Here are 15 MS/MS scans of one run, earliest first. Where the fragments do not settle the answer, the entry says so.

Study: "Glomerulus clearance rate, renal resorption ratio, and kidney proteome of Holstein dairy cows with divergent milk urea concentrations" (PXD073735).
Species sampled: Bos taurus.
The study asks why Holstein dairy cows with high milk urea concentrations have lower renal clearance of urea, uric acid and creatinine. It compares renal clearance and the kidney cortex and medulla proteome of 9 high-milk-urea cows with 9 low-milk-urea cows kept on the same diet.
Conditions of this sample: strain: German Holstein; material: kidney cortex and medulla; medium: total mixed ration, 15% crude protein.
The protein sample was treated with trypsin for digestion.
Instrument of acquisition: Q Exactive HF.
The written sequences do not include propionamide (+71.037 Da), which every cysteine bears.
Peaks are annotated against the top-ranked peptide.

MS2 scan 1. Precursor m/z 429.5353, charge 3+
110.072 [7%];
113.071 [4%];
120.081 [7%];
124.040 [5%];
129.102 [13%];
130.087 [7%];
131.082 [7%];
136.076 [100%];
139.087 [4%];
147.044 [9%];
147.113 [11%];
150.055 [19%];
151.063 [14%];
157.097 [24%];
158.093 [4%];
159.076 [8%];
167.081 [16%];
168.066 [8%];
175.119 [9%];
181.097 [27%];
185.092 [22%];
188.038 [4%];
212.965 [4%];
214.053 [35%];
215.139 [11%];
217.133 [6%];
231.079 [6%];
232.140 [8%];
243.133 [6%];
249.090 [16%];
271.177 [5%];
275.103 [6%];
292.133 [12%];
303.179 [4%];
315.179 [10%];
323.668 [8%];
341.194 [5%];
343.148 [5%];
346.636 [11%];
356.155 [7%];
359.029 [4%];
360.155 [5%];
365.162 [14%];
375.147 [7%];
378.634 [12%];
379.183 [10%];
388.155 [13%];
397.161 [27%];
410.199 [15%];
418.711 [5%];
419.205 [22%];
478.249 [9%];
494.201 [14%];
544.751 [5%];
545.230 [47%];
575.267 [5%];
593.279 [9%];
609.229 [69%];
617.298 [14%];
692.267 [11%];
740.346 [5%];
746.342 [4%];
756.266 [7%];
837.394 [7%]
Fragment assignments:
* 147.113 = y1 +K
* 341.194 = y3 +GH
* 478.249 = y4 +H
* 593.279 = y5 +N[Deamidated]
* 740.346 = y6 +F
* 837.394 = y7 +P
* 419.205 = y7^2
* 292.133 = b2 +YQ
* 129.102 = y1-H2O
* 130.087 = y1-NH3
* 275.103 = b2-NH3
* 360.155 = int PFN[Deamidated]
* 110.072 = H immonium
* 120.081 = F immonium
* 136.076 = Y immonium
Best candidate: YQASPFN[Deamidated]HGHK 0.95
Molecular formula: C58H79N17O17; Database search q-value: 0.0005; Precursor neutral mass: 1285.584 Da

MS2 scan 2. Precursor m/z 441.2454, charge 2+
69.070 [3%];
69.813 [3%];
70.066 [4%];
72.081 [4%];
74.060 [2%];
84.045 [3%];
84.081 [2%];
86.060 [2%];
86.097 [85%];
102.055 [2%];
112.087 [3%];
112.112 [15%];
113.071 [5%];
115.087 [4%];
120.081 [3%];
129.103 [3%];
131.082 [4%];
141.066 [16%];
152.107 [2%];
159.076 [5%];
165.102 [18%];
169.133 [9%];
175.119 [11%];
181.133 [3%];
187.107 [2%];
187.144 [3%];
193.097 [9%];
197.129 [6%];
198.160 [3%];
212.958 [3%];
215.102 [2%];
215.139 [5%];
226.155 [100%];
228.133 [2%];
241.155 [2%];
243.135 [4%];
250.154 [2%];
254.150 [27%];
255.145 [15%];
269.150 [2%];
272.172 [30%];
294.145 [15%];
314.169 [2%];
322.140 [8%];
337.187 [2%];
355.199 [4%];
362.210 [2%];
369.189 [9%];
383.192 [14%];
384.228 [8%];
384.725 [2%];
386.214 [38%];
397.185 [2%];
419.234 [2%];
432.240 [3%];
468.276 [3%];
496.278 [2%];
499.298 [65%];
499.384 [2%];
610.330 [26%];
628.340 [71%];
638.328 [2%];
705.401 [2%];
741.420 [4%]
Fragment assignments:
* 175.119 = y1 +R
* 272.172 = y2 +P
* 386.214 = y3 +N
* 499.298 = y4 +I
* 250.154 = y4^2
* 628.340 = y5 +E
* 741.420 = y6 +I
* 141.066 = b2 +GT[Dehydrated]
* 254.150 = b3 +I
* 383.192 = b4 +E
* 496.278 = b5 +I
* 255.145 = y2-NH3
* 369.189 = y3-NH3
* 362.210 = y6-H2O^2
* 113.071 = a2
* 226.155 = a3
* 355.199 = a4
* 432.240 = precursor-H2O^2
* 169.133 = int T[Dehydrated]I-CO
* 197.129 = int T[Dehydrated]I
* 215.139 = int IE-CO
* 228.133 = int IN
* 243.135 = int IE
* 70.066 = P immonium
* 84.045 = E-H2O immonium
* 86.097 = L/I immonium
* 102.055 = E immonium
* 112.087 = R-NH3 immonium
Best candidate: GT[Dehydrated]IEINPR 0.45; GTIE[Dehydrated]INPR 0.45
Precursor neutral mass: 880.476 Da

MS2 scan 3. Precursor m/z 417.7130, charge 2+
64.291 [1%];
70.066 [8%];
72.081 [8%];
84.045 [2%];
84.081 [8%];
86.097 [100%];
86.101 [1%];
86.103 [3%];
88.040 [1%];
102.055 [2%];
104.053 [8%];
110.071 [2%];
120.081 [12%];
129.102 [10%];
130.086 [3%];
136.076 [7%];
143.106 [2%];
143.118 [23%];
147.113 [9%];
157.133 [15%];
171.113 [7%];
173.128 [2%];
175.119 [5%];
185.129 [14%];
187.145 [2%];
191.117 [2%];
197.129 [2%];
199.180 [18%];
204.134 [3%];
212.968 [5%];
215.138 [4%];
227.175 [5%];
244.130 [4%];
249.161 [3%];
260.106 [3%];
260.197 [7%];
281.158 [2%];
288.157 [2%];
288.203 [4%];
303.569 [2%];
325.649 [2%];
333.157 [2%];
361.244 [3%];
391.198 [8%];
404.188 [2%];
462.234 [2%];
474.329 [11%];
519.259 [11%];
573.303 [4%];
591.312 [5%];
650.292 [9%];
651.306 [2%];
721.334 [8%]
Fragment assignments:
* 147.113 = y1 +K
* 244.130 = y2 +D[Dehydrated]
* 391.198 = y3 +F
* 462.234 = y4 +A
* 519.259 = y5 +G
* 650.292 = y6 +M
* 325.649 = y6^2
* 721.334 = y7 +A
* 185.129 = b2 +IA
* 129.102 = y1-H2O
* 130.086 = y1-NH3
* 157.133 = a2
* 260.106 = int AMG
* 84.081 = K-NH3 immonium
* 86.097 = L/I immonium
* 104.053 = M immonium
* 120.081 = F immonium
Best candidate: IAMGAFD[Dehydrated]K 0.90
Molecular formula: C38H59N9O10S; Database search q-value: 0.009; Precursor neutral mass: 833.411 Da

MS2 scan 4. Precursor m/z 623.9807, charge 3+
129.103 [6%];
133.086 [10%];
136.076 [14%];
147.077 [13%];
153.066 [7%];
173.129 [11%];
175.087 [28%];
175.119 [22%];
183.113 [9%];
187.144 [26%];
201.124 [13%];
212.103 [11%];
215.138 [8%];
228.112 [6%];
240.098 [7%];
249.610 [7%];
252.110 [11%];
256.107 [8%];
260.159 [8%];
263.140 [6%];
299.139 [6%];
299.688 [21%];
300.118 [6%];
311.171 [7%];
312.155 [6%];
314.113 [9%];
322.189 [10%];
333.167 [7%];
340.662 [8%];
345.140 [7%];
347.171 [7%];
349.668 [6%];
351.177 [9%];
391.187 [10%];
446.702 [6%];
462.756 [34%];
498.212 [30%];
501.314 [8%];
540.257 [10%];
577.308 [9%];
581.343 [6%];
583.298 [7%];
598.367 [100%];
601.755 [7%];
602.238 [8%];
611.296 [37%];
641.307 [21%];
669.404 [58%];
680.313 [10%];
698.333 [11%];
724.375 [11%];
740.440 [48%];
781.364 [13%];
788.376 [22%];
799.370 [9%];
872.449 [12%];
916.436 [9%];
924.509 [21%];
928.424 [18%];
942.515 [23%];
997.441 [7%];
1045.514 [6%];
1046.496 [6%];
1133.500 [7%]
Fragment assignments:
* 175.119 = y1 +R
* 501.314 = y4 +NVL
* 598.367 = y5 +P
* 299.688 = y5^2
* 669.404 = y6 +A
* 740.440 = y7 +A
* 942.515 = y8 +W[Oxidation]
* 252.110 = b2 +HN
* 351.177 = b3 +V
* 498.212 = b4 +M[Oxidation]
* 249.610 = b4^2
* 611.296 = b5 +I
* 698.333 = b6 +S
* 349.668 = b6^2
* 799.370 = b7 +T
* 928.424 = b8 +E
* 581.343 = y5-NH3
* 333.167 = b3-H2O
* 680.313 = b6-H2O
* 340.662 = b6-H2O^2
* 781.364 = b7-H2O
* 391.187 = b7-H2O^2
* 583.298 = a5
* 173.129 = int IS-CO
* 183.113 = int IS-H2O
* 201.124 = int IS
* 212.103 = int PN
* 311.171 = int PNV
Best candidate: HNVM[Oxidation]ISTEW[Oxidation]AAPNVLR 0.90
Molecular formula: C81H128N24O25S; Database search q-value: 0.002; Precursor neutral mass: 1868.920 Da

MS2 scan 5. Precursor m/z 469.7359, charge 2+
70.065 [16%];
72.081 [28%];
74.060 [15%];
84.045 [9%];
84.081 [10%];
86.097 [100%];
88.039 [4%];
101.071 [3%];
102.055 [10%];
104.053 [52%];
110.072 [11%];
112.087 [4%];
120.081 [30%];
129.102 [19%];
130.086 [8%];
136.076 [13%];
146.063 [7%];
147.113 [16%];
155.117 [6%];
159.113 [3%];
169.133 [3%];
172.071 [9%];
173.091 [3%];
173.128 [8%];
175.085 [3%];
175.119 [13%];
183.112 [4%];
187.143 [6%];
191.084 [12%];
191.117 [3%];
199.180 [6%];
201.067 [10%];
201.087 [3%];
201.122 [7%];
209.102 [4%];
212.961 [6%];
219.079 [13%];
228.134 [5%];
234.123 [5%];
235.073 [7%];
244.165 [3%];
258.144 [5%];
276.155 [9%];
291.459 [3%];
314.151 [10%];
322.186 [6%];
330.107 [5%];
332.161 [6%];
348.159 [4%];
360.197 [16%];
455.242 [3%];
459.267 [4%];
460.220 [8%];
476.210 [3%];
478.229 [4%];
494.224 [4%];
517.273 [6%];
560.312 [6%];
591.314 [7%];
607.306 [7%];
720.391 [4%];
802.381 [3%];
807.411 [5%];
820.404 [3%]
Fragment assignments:
* 147.113 = y1 +K
* 276.155 = y2 +E
* 494.224 = y3 +W[Dioxidation]
* 607.306 = y4 +I
* 720.391 = y5 +I
* 219.079 = b2 +MS
* 332.161 = b3 +I
* 129.102 = y1-H2O
* 130.086 = y1-NH3
* 258.144 = y2-H2O
* 476.210 = y3-H2O
* 201.067 = b2-H2O
* 314.151 = b3-H2O
* 191.084 = a2
* 173.128 = int SI-CO
* 183.112 = int SI-H2O
* 201.122 = int SI
* 84.045 = E-H2O immonium
* 84.081 = K-NH3 immonium
* 86.097 = L/I immonium
* 102.055 = E immonium
* 104.053 = M immonium
Best candidate: MSIIW[Dioxidation]EK 0.90
Molecular formula: C42H67N9O13S; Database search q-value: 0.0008; Precursor neutral mass: 937.457 Da

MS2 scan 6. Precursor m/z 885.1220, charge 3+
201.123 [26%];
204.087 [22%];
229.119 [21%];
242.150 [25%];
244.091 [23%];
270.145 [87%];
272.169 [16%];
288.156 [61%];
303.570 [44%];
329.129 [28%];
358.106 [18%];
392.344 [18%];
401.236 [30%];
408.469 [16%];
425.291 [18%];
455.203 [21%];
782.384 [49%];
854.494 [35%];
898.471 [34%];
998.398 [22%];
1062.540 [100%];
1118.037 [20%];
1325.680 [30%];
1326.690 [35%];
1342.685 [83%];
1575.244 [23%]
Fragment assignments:
* 1342.685 = y12
* 898.471 = y17^2
* 1062.540 = y20^2 +PGC
* 288.156 = b3 +STV
* 401.236 = b4 +L
* 1118.037 = y21-NH3^2
* 270.145 = b3-H2O
* 201.123 = int TV
* 242.150 = int LQ
* 329.129 = int PGC
Best candidate: STVLQPGCPSVGIPHSGYVNAQLEK picked at isotope +1 0.60
Precursor neutral mass: 2652.344 Da (M+1 peak)

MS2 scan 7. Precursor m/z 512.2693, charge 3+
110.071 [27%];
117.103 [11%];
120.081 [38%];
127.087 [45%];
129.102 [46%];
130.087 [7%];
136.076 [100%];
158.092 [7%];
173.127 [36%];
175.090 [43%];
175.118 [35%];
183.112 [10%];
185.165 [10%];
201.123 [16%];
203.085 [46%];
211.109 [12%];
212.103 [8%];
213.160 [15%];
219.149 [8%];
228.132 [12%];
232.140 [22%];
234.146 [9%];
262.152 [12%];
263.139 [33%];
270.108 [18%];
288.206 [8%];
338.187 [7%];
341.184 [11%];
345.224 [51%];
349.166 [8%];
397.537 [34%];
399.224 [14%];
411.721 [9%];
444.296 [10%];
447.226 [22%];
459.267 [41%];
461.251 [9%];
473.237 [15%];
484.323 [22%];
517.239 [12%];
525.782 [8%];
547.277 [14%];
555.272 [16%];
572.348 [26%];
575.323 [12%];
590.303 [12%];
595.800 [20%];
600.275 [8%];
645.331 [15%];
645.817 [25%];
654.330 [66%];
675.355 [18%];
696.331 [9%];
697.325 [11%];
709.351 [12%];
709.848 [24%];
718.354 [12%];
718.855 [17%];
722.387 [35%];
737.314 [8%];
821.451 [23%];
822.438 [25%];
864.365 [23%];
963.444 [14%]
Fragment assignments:
* 175.118 = y1 +R
* 459.267 = y4 +GQV
* 572.348 = y5 +I
* 822.438 = y7 +E[Cation:Na]V
* 411.721 = y7^2
* 525.782 = y9^2 +ID
* 590.303 = y10^2 +E
* 654.330 = y11^2 +Q
* 718.354 = y12^2 +Q
* 228.132 = b2 +VQ
* 864.365 = b7
* 963.444 = b8 +V
* 158.092 = y1-NH3
* 645.331 = y11-H2O^2
* 645.817 = y11-NH3^2
* 709.351 = y12-H2O^2
* 709.848 = y12-NH3^2
* 211.109 = b2-NH3
* 338.187 = b3-H2O
* 696.331 = b6-NH3
* 718.855 = y12^2 13C
Best candidate: VQQEIDEVIGQVR with a sodium ion in place of a proton (+21.982 Da) (unlocalised) 0.90
Precursor neutral mass: 1533.786 Da

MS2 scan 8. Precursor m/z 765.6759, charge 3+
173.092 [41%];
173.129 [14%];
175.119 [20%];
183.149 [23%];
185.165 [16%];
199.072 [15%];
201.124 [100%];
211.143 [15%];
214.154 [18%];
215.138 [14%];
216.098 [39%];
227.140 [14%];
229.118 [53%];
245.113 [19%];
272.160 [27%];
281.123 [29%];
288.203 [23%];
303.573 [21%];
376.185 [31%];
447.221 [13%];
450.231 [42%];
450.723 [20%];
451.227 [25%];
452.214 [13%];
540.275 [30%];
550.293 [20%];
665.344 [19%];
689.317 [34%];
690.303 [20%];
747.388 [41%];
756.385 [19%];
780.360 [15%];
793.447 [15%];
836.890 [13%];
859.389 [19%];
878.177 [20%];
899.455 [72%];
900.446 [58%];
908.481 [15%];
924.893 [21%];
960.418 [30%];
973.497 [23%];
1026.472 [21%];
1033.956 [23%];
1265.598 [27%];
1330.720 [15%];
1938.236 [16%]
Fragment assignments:
* 175.119 = y1 +R
* 689.317 = y6
* 899.455 = y8 +PI
* 450.231 = y8^2
* 924.893 = y16^2
* 960.418 = y17^2 +A
* 1033.956 = y18^2 +F
* 229.118 = b2 +DI
* 376.185 = b3 +F
* 447.221 = b4 +A
* 201.124 = a2
Best candidate: DIFAMDDKSEN[Deamidated]EPIENEAAR 0.30; DIFAMDDKSENEPIEN[Deamidated]EAAR 0.05
Precursor neutral mass: 2294.006 Da

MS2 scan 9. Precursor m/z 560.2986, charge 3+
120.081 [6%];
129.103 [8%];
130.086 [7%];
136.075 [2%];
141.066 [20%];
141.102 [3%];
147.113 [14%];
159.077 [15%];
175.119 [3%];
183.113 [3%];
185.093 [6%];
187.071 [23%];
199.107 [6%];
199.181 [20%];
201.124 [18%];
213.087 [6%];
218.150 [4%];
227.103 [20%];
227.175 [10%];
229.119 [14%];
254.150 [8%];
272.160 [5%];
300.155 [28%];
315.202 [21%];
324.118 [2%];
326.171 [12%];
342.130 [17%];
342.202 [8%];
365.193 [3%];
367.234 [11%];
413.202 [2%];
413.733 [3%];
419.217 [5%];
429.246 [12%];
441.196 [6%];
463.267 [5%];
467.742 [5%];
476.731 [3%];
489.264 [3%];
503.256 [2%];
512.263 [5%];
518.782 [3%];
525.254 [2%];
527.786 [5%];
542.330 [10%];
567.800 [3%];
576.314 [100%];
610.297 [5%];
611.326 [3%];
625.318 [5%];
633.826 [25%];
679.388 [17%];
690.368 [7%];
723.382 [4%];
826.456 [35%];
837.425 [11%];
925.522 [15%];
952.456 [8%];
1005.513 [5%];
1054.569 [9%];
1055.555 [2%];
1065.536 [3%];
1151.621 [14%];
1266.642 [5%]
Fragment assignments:
* 147.113 = y1 +K
* 218.150 = y2 +A
* 315.202 = y3 +P
* 429.246 = y4 +N
* 542.330 = y5 +L
* 679.388 = y6 +H
* 826.456 = y7 +F
* 413.733 = y7^2
* 925.522 = y8 +V
* 463.267 = y8^2
* 1054.569 = y9 +E
* 527.786 = y9^2
* 1151.621 = y10 +P
* 576.314 = y10^2
* 1266.642 = y11 +D
* 633.826 = y11^2
* 690.368 = y12^2 +L
* 187.071 = b2 +AD
* 300.155 = b3 +L
* 625.318 = b6 +LDP
* 129.103 = y1-H2O
* 130.086 = y1-NH3
* 201.124 = y2-NH3
* 518.782 = y9-H2O^2
* 567.800 = y10-NH3^2
* 159.077 = a2
* 272.160 = a3
* 185.093 = int DP-CO
* 199.107 = int PE-CO
* 199.181 = int LL-CO
* 213.087 = int DP
* 227.103 = int PE
* 227.175 = int LL
* 229.119 = int DL
* 324.118 = int DPE-H2O
* 326.171 = int LDP
* 342.130 = int DPE
* 342.202 = int DLL
* 365.193 = int HLN
* 441.196 = int DPEV
* 512.263 = int FHLN
* 610.297 = int PEVFH
* 723.382 = int PEVFHL
* 120.081 = F immonium
Best candidate: ADLLDPEVFHLNPAK 0.75
Precursor neutral mass: 1677.874 Da

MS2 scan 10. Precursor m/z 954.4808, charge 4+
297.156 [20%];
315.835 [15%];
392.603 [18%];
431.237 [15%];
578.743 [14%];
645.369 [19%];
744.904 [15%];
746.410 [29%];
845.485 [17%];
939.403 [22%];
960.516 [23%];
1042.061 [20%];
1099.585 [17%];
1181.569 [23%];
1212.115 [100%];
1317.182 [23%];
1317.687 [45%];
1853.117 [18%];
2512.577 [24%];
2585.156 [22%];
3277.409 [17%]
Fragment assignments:
* 431.237 = y3 +QQR
* 645.369 = y5 +TL
* 746.410 = y6 +T
* 845.485 = y7 +V
* 960.516 = y16^2
* 1317.687 = y22^2
* 1181.569 = b11
* 297.156 = int PAQ
Best candidate: IEPAQAVDEVEPLPEDYYTRPVN[Deamidated]LTEVTTLQQR 0.45; IEPAQAVDEVEPLPEDYYTRPVNLTEVTTLQQR picked at isotope +1 0.05
Precursor neutral mass: 3813.894 Da

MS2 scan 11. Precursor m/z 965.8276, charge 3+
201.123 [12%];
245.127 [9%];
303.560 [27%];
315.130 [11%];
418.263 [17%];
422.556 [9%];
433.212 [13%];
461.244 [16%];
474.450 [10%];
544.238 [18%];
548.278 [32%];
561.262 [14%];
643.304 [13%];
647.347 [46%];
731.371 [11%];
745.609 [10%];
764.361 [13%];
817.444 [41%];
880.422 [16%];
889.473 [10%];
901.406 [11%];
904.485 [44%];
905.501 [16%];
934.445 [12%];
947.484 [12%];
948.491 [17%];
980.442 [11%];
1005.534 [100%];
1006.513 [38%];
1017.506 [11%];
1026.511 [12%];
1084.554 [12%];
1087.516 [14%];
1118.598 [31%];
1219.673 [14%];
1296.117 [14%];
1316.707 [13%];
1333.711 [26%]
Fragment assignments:
* 461.244 = y4
* 548.278 = y5 +S
* 647.347 = y6 +V
* 817.444 = y8 +GI
* 904.485 = y9 +S
* 1005.534 = y10 +T
* 1118.598 = y11 +I
* 1219.673 = y12 +T
* 1333.711 = y13 +N
* 315.130 = b3 +QGE
* 561.262 = b5 +FV
* 731.371 = b7 +VA
* 544.238 = b5-NH3
* 643.304 = b6-NH3
* 901.406 = b9-H2O
* 245.127 = int PF
Best candidate: QGEFVVAMGSPFALQNTITSGIVSSAQR 0.90
Molecular formula: C126H203N35O41S; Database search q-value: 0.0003; Precursor neutral mass: 2894.461 Da

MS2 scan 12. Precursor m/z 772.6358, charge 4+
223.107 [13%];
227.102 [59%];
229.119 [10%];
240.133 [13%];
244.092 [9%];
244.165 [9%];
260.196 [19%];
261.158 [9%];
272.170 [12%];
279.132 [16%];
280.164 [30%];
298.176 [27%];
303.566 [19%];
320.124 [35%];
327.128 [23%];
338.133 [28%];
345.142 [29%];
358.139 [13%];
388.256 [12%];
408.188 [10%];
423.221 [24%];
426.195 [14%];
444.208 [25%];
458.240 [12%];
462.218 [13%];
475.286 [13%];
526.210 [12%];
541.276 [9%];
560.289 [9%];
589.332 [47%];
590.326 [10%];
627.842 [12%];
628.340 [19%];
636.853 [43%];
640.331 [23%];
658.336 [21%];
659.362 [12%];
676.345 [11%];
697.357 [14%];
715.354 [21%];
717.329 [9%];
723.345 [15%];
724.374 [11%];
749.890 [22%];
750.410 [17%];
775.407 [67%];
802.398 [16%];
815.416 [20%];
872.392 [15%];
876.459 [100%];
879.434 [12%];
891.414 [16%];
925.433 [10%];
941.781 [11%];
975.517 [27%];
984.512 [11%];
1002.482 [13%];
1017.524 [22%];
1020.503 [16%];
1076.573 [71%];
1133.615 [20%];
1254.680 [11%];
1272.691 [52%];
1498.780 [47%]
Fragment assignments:
* 260.196 = y2 +LK
* 388.256 = y4 +GA
* 475.286 = y5 +S
* 589.332 = y6 +N
* 775.407 = y7 +W
* 876.459 = y8 +T
* 975.517 = y9 +V
* 1076.573 = y10 +T
* 1272.691 = y12 +PV
* 636.853 = y12^2
* 1498.780 = y14 +PE
* 749.890 = y14^2
* 815.416 = y15^2 +M
* 462.218 = b5
* 676.345 = b7 +TL
* 1020.503 = b10 +GCL
* 1254.680 = y12-H2O
* 627.842 = y12-H2O^2
* 628.340 = y12-NH3^2
* 244.092 = b3-H2O
* 345.142 = b4-H2O
* 444.208 = b5-H2O
* 658.336 = b7-H2O
* 715.354 = b8-H2O
* 1002.482 = b10-H2O
* 227.102 = int PE
* 280.164 = int PVT-H2O
* 298.176 = int PVT
* 320.124 = int SSY-H2O
* 338.133 = int SSY
* 358.139 = int MPE
* 423.221 = int PEPV
* 458.240 = int LGCL
Best candidate: SSSTVTLGCLVSSYMPEPVTVTWNSGALK picked at isotope +2 0.99
Molecular formula: C135H217N33O45S2; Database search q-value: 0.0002; Precursor neutral mass: 3086.514 Da (M+2 peak)

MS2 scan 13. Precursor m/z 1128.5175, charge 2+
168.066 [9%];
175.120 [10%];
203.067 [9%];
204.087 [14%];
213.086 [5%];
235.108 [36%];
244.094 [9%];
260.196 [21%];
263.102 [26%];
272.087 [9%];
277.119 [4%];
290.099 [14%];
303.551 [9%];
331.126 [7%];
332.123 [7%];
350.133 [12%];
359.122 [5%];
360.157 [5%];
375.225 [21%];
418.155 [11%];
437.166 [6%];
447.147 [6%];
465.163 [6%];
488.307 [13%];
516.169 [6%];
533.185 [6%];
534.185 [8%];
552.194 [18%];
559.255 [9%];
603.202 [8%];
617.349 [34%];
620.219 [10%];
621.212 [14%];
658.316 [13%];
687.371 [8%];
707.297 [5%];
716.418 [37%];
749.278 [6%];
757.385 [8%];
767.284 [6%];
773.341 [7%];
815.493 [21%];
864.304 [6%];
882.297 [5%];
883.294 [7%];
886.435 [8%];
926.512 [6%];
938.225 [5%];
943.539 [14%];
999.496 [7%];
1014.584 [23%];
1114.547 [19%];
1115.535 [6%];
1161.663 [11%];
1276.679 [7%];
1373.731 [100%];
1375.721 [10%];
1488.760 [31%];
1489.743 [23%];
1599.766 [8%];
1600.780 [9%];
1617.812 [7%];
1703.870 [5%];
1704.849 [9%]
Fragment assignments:
* 260.196 = y2 +LK
* 375.225 = y3 +D
* 488.307 = y4 +L
* 617.349 = y5 +E
* 716.418 = y6 +V
* 815.493 = y7 +V
* 943.539 = y8 +Q
* 1014.584 = y9 +A
* 1161.663 = y10 +F
* 1276.679 = y11 +D
* 1373.731 = y12 +P
* 687.371 = y12^2
* 1488.760 = y13 +D
* 1703.870 = y15 +SQ
* 263.102 = b2 +DF
* 350.133 = b3 +S
* 465.163 = b4 +D
* 552.194 = b5 +S
* 767.284 = b7 +SQ
* 926.512 = y8-NH3
* 332.123 = b3-H2O
* 447.147 = b4-H2O
* 534.185 = b5-H2O
* 621.212 = b6-H2O
* 749.278 = b7-H2O
* 864.304 = b8-H2O
* 235.108 = a2
* 437.166 = a4
* 203.067 = int SD
* 213.086 = int DP
* 244.094 = int QD
* 272.087 = int SDS-H2O
* 290.099 = int SDS
* 331.126 = int SQD
* 360.157 = int PDF
* 418.155 = int DSSQ
* 559.255 = int PDFAQ
* 658.316 = int PDFAQV
Best candidate: DFSDSSQDPDFAQVVELDLK picked at isotope +1 0.85
Molecular formula: C98H147N23O38; Precursor neutral mass: 2255.020 Da (M+1 peak)

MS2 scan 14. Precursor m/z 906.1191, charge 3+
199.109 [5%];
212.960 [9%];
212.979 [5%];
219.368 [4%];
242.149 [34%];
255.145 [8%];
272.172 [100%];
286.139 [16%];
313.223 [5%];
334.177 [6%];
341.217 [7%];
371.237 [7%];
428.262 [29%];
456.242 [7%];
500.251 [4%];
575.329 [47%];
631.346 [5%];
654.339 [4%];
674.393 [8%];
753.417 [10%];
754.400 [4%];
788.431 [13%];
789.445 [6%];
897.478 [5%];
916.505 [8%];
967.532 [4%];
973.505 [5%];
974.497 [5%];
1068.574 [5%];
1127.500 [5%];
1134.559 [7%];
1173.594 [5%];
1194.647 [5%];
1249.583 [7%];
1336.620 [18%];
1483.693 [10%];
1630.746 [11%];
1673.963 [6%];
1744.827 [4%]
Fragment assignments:
* 272.172 = y2 +PR
* 371.237 = y3 +V
* 428.262 = y4 +G
* 575.329 = y5 +F
* 674.393 = y6 +V
* 788.431 = y7 +N
* 916.505 = y8 +Q
* 1134.559 = y9 +W[Dioxidation]
* 1249.583 = y10 +D
* 1336.620 = y11 +S
* 1483.693 = y12 +F
* 1630.746 = y13 +F
* 242.149 = b3 +GIA
* 341.217 = b4 +V
* 456.242 = b5 +D
* 654.339 = b7 +PT
* 753.417 = b8 +V
* 973.505 = b10 +GY
* 255.145 = y2-NH3
* 1068.574 = b11-H2O
* 313.223 = a4
* 199.109 = int PT
* 286.139 = int AVD
* 334.177 = int GYL
* 631.346 = int PTVGYL
Best candidate: GIAVDPTVGYLFFSDW[Dioxidation]QNVFGVPR 0.90
Molecular formula: C128H182N30O36; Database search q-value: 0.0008; Precursor neutral mass: 2715.335 Da

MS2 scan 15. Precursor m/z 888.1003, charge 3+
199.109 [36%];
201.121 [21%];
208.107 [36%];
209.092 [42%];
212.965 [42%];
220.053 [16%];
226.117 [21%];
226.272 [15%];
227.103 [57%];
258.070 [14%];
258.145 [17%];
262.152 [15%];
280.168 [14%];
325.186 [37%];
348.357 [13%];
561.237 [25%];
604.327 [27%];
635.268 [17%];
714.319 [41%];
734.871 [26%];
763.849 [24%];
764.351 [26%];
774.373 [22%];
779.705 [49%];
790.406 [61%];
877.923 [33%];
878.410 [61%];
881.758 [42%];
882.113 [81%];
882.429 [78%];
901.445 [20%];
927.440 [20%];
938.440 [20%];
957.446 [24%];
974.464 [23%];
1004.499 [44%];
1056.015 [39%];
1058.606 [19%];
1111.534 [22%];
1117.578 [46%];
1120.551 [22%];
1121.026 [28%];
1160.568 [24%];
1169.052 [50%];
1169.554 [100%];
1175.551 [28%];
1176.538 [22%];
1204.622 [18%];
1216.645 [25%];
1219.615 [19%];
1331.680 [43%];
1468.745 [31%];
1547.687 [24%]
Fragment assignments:
* 604.327 = y5
* 790.406 = y6 +W
* 1004.499 = y8 +DV
* 1117.578 = y9 +L
* 1216.645 = y10 +V
* 1331.680 = y11 +D
* 1468.745 = y12 +H
* 734.871 = y12^2
* 1056.015 = y17^2
* 1120.551 = y18^2 +E
* 1169.052 = y19^2 +P
* 779.705 = y19^3
* 226.117 = b2 +QP
* 325.186 = b3 +V
* 258.145 = y2-H2O
* 1111.534 = y18-H2O^2
* 208.107 = b2-H2O
* 209.092 = b2-NH3
* 957.446 = b8-H2O
* 1175.551 = b10-H2O
* 1176.538 = b10-NH3
* 714.319 = b12-H2O^2
* 763.849 = b13-H2O^2
* 764.351 = b13-NH3^2
* 877.923 = b15-H2O^2
* 878.410 = b15-NH3^2
* 927.440 = b16-H2O^2
* 881.758 = precursor-H2O^3
* 199.109 = int PE-CO
* 227.103 = int PE
* 1169.554 = y19^2 13C
Best candidate: QPVPEYFNFAHDVLDVWSQLEK picked at isotope +1 0.70; QPVPEYFN[Deamidated]FAHDVLDVWSQLEK 0.15
Precursor neutral mass: 2661.279 Da (M+1 peak)